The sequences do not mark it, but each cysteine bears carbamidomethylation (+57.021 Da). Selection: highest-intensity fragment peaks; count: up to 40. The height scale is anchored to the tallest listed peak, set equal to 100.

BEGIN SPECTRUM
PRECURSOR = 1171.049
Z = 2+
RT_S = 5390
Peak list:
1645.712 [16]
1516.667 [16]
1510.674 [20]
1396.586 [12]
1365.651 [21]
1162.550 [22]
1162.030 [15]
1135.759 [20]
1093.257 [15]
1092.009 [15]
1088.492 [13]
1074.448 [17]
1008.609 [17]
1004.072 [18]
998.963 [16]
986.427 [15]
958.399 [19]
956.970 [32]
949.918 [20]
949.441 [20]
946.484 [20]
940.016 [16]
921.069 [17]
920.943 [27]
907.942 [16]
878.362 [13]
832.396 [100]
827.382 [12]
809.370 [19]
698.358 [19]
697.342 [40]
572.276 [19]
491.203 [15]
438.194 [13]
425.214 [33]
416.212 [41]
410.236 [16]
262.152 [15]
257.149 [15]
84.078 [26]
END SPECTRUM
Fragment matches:
262.152 y2 +SR
425.214 y3 +Y
572.276 y4 +F
832.396 y6 +PY
920.943 y14 2+
949.441 y15 2+ +G
998.963 y16 2+ +V
1092.009 y18 2+ +EG
697.342 b8
1396.586 b13
1162.030 p-H2O 2+
Assignment: ASEGVGPVEEYDYLPYFYSR
Confidence: 0.90
Not ruled out: none
Chemical formula: C109H149N23O35
Intensity explained: 37%
Observed mass: 2340.083 Da

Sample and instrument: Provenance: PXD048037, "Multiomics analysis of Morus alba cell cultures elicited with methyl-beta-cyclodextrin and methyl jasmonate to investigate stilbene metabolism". Sample organism: Morus alba. Sample conditions: material: suspension culture cells; extract: total protein, phenol extraction, tryptic digest. The protease here was trypsin. Tandem mass spectra were obtained on 6550 iFunnel Q-TOF LC/MS by means of CID fragmentation.